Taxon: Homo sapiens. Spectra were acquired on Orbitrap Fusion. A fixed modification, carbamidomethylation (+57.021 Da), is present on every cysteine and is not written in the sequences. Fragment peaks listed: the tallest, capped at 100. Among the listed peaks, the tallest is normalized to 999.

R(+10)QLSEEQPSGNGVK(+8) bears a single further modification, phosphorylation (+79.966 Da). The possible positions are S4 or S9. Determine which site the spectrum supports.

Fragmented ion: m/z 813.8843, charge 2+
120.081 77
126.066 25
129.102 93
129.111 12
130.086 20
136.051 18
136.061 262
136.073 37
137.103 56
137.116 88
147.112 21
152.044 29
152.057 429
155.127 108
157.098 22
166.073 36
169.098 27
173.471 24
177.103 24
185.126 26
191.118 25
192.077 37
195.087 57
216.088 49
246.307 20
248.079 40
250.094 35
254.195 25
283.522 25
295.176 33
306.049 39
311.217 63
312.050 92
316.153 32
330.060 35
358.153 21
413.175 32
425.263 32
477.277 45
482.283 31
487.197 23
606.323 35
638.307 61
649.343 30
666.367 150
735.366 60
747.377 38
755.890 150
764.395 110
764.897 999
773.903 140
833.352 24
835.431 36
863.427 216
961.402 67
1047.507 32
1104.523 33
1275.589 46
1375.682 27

Modified at S4: R(+10)QLS(ph)EEQPSGNGVK(+8). y7 at 666.367, b6 at 833.352 and b7 at 961.402 will fit S4 but will not fit S9.

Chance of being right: 0.99
Interpreted peaks: 155.127 (y1 +K(+8)); 254.195 (y2 +V); 311.217 (y3 +G); 425.263 (y4 +N); 482.283 (y5 +G); 666.367 (y7 +PS); 295.176 (b2 +R(+10)Q); 833.352 (b6); 961.402 (b7 +Q); 137.116 (y1-H2O); 649.343 (y7-NH3); 477.277 (b4-H3PO4); 606.323 (b5-H3PO4); 735.366 (b6-H3PO4); 863.427 (b7-H3PO4); 1047.507 (b9-H3PO4); 1104.523 (b10-H3PO4); 1275.589 (b12-H3PO4); 638.307 (b12-H3PO4++); 764.897 (parent-H3PO4++); 129.102 (GV-CO internal); 157.098 (GV internal); 413.175 (PSGNG internal)